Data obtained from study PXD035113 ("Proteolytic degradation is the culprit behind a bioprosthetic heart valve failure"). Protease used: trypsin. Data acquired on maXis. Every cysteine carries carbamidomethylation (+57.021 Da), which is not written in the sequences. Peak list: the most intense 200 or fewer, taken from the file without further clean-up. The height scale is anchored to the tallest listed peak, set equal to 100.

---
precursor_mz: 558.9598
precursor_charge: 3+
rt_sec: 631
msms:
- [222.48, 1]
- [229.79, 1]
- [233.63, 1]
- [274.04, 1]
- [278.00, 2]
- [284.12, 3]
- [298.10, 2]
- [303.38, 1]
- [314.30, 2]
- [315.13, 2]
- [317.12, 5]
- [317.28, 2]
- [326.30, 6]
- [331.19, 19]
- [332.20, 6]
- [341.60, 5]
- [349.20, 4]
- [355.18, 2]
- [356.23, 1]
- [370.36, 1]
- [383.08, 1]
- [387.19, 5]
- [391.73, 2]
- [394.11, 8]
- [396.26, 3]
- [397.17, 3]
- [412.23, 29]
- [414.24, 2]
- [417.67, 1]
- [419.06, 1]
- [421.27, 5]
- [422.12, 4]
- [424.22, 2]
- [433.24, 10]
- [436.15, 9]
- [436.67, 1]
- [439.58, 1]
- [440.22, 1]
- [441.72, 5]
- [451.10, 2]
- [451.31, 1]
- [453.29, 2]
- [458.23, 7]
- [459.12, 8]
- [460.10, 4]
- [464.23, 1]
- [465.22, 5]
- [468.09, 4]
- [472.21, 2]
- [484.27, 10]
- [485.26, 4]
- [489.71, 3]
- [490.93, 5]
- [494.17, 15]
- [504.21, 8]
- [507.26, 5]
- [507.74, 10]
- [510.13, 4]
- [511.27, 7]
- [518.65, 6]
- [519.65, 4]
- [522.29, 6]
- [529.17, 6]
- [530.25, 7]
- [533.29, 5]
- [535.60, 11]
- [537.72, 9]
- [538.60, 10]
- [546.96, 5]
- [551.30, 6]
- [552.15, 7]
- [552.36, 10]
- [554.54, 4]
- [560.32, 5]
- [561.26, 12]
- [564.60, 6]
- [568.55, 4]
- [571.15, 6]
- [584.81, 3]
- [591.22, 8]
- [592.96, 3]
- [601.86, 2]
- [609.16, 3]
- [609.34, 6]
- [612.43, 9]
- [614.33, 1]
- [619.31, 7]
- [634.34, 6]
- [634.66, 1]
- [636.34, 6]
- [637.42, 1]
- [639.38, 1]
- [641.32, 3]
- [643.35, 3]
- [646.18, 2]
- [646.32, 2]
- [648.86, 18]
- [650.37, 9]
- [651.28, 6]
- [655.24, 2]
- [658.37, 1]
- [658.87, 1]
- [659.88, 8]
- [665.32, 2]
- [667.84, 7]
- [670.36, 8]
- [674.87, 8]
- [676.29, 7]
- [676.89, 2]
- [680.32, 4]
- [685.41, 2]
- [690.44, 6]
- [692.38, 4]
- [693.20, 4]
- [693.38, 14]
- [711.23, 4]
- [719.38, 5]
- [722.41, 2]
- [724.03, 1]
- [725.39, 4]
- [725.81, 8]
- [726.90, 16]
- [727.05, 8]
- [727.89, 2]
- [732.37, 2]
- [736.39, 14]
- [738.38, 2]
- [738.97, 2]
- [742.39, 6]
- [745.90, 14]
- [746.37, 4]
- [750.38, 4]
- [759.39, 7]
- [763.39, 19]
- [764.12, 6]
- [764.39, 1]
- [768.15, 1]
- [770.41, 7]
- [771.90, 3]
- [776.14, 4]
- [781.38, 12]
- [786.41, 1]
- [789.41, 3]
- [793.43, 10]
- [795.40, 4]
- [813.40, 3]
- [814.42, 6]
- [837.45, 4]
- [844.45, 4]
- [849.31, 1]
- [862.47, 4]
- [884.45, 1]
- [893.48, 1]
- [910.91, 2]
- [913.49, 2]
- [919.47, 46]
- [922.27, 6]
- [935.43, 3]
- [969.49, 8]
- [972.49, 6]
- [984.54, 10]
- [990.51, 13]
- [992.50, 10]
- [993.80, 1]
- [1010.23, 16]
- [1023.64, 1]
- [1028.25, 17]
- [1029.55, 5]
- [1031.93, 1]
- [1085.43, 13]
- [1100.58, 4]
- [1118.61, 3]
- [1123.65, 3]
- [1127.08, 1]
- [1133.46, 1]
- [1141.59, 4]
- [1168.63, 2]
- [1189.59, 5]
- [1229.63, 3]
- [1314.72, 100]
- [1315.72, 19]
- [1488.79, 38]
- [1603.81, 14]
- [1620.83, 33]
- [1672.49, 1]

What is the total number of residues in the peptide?
17 residues in total.

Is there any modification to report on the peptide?
No reportable modification.

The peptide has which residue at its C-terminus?
It is lysine (K).

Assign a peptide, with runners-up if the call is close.
ADSSPVKAGVETTTPSK
Certainty: 0.99

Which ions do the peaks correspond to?
331.19 → y3
356.23 → int. VKAG
387.19 → int. GVET
414.24 → y4-H2O
533.29 → y5
551.30 → y11-NH3++
609.34 → y12++
634.34 → y6
648.86 → y13-H2O++
692.38 → y14-H2O++
736.39 → y15-NH3++
738.38 → b8-H2O
763.39 → y7
795.40 → b9-H2O
813.40 → b9
844.45 → y8-H2O
862.47 → y8
919.47 → y9
972.49 → y10-H2O
990.51 → y10
1100.58 → y11-H2O
1118.61 → y11
1314.72 → y13
1315.72 → y13 M+1
1488.79 → y15
1603.81 → y16

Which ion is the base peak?
m/z 1314.72 is assigned as y13, that is, the last 13 residues (PVKAGVETTTPSK), charge 1+.